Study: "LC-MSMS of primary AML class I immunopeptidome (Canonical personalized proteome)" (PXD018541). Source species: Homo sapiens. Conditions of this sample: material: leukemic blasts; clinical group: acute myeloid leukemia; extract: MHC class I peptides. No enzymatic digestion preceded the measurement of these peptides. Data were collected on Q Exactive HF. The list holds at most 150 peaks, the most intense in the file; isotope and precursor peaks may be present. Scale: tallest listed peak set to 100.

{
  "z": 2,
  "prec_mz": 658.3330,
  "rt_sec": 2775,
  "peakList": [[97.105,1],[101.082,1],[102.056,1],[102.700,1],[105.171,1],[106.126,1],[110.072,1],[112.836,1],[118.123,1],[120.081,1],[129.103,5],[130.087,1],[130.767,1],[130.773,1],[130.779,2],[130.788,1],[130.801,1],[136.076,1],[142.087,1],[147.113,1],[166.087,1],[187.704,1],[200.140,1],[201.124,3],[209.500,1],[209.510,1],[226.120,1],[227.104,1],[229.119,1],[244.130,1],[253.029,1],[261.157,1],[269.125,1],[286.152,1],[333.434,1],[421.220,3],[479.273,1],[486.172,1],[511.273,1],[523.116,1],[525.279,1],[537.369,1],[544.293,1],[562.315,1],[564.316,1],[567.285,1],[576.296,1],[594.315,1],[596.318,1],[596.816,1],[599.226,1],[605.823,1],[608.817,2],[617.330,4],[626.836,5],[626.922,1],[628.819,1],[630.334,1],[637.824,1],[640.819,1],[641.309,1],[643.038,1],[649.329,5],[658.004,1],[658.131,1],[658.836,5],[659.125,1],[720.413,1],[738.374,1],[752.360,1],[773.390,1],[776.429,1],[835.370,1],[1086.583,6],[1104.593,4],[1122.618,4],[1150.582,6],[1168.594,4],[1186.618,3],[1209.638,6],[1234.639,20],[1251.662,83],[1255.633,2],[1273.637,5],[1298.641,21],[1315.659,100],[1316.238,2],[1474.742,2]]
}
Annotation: 102.056 (a1); 120.081 (imm(F)); 136.076 (imm(Y)); 166.087 (y1); 269.125 (b2-NH3); 286.152 (b2); 421.220 (a3); 511.273 (b7++); 564.316 (y4); 567.285 (b8-NH3++); 649.329 (precursor-H2O++); 720.413 (y5); 752.360 (b5); 1086.583 (b8-CH4SO); 1122.618 (y8-CH4SO); 1150.582 (b8); 1168.594 (y8-H2O); 1186.618 (y8); 1315.659 (precursor)
Call: ERYM[+15.9949]RRLEF
Assignment confidence: 90%
Mods: oxidation on M4 | Elemental formula: C57H90N18O16S | Monoisotopic mass: 1314.6503 Da | Protein match: Rho family-interacting cell polarization regulator 2 (RIPOR2, Q9Y4F9) | Protein positions: 126-134 | Protein's organism: Homo sapiens | Neutral mass: 1314.651 Da